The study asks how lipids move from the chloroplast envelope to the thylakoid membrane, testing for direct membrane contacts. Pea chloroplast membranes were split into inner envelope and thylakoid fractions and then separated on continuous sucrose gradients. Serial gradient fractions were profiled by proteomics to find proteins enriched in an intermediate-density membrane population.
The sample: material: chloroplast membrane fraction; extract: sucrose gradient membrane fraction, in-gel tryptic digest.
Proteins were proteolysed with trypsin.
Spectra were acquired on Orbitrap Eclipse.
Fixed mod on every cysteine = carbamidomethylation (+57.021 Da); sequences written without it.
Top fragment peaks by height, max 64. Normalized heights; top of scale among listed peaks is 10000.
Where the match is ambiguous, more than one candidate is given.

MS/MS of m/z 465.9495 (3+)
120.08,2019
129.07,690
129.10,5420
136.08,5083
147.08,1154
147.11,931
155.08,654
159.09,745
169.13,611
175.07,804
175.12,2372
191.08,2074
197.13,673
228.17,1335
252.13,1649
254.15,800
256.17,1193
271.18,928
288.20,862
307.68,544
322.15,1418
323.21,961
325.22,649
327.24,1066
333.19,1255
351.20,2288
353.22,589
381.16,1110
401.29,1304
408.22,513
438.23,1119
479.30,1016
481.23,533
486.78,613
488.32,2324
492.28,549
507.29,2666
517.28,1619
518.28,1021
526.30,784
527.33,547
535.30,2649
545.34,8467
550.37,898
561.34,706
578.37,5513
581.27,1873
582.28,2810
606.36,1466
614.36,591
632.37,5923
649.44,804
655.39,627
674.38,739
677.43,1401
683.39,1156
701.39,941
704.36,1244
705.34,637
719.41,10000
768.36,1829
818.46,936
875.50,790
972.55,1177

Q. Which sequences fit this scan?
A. VKVPPGVSSGSILR (0.99)

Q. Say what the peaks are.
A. 175.12 [y(1)] | 288.20 [y(2)] | 401.29 [y(3)] | 488.32 [y(4)] | 545.34 [y(5)] | 632.37 [y(6)] | 719.41 [y(7)] | 875.50 [y(9)] | 972.55 [y(10)] | 486.78 [y(10)++] | 535.30 [y(11)++] | 228.17 [b(2)] | 327.24 [b(3)] | 578.37 [b(6)] | 677.43 [b(7)] | 271.18 [y(2)-NH3] | 527.33 [y(5)-H2O] | 614.36 [y(6)-H2O] | 307.68 [y(6)-H2O++] | 701.39 [y(7)-H2O] | 351.20 [y(7)-H2O++] | 526.30 [y(11)-H2O++] | 561.34 [b(6)-NH3] | 550.37 [a(6)] | 649.44 [a(7)] | 147.08 [SS-CO internal] | 155.08 [PG internal] | 169.13 [VP-CO internal] | 175.07 [SS internal] | 197.13 [VP internal] | 252.13 [PPG internal] | 254.15 [PGV internal] | 325.22 [KVP internal] | 438.23 [PPGVS internal]

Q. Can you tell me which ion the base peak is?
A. m/z 719.41: y(7), the last 7 residues (SSGSILR), charge 1+.

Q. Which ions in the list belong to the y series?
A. y1, y2, y3, y4, y5, y6, y7, y9, y10 and y11.